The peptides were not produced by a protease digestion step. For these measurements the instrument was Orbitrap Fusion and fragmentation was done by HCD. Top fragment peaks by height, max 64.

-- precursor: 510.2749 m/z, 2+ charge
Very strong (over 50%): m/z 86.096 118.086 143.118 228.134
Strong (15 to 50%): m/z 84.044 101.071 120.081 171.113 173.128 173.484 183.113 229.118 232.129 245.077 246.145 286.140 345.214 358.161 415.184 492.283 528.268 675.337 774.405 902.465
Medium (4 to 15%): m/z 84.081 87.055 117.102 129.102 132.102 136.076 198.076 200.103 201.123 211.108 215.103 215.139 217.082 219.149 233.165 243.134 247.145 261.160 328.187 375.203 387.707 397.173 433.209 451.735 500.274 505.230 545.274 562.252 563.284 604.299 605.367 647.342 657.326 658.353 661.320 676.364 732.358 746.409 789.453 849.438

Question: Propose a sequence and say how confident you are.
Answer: GLDELFVQV
ID confidence: 0.99

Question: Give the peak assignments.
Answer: y1 at 118.086 | y2 at 246.145 | y3 at 345.214 | y4 at 492.283 | y5 at 605.367 | y7 at 849.438 | b2 at 171.113 | b3 at 286.140 | b4 at 415.184 | b5 at 528.268 | b6 at 675.337 | b7 at 774.405 | b8 at 902.465 | y2-H2O at 228.134 | y2-NH3 at 229.118 | y3-NH3 at 328.187 | b4-H2O at 397.173 | b6-H2O at 657.326 | a2 at 143.118 | a5 at 500.274 | a6 at 647.342 | a7 at 746.409 | int EL-CO at 215.139 | int DE-CO at 217.082 | int FV-CO at 219.149 | int LF-CO at 233.165 | int EL at 243.134 | int DE at 245.077 | int FV at 247.145 | int LF at 261.160 | int LDE at 358.161 | int FVQ at 375.203 | int DELF at 505.230 | immonium E-H2O at 84.044 | immonium L/I at 86.096 | immonium Q at 101.071 | immonium F at 120.081

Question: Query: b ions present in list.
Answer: b2, b3, b4, b5, b6, b7 and b8.